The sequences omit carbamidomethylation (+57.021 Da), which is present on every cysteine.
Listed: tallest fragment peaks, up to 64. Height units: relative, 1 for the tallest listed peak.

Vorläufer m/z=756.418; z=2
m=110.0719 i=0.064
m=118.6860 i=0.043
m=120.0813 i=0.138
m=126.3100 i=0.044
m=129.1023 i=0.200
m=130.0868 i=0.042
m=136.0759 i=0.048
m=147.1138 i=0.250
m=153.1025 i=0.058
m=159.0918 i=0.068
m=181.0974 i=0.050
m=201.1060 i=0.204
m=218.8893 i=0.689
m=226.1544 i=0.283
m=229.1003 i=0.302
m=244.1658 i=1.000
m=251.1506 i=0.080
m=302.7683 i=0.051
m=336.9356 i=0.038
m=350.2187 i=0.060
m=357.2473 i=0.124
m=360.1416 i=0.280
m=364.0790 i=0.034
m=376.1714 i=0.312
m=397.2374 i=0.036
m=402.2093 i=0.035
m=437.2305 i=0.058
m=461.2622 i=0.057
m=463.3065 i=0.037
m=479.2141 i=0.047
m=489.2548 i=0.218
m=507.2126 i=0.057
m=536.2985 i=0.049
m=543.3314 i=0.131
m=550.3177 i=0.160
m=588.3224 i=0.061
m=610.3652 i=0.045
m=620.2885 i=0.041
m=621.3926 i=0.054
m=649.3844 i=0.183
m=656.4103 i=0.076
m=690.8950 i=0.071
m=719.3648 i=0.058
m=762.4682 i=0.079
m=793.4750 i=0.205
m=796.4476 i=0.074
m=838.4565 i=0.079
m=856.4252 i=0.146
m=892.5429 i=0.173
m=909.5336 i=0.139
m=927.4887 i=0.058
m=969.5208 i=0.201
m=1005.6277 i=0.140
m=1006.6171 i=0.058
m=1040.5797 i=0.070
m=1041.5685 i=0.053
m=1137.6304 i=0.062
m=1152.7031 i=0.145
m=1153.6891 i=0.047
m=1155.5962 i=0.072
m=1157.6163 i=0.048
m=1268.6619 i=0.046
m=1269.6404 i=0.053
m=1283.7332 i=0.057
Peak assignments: {"147.1138": "y1", "244.1658": "y2", "357.2473": "y3", "543.3314": "y4", "656.4103": "y5", "793.4750": "y6", "397.2374": "y6^2", "892.5429": "y7", "1005.6277": "y8", "1152.7031": "y9", "1283.7332": "y10", "690.8950": "y11^2", "229.1003": "b2", "360.1416": "b3", "507.2126": "b4", "620.2885": "b5", "719.3648": "b6", "856.4252": "b7", "969.5208": "b8", "1155.5962": "b9", "1268.6619": "b10", "129.1023": "y1-18", "130.0868": "y1-17", "226.1544": "y2-18", "201.1060": "a2", "479.2141": "a4", "251.1506": "HL internal", "350.2187": "LVH internal", "376.1714": "PMF internal", "437.2305": "HLW internal", "463.3065": "LVHL internal", "489.2548": "PMFL internal", "536.2985": "VHLW internal", "550.3177": "HLWL internal", "588.3224": "PMFLV internal", "110.0719": "imm. H", "120.0813": "imm. F", "159.0918": "imm. W"}
Best candidate: MPMFLVHLWLPK
Match probability: 99%
Other contenders: nothing close
Modified residues: none | Formula: C75H114N16O13S2 | Explained intensity: 72% | Bond coverage: 11 of 11 | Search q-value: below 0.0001 | Precursor neutral mass: 1510.821 Da | Order taken from the database: none

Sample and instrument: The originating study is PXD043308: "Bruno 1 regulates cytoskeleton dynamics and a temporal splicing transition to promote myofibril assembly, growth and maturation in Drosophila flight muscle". In terms of species, the sample is from Drosophila melanogaster. Recorded for this sample: material: flight muscle. Enzymatic digestion was performed using trypsin. Mass spectrometer: Q Exactive HF. Fragmentation method: HCD.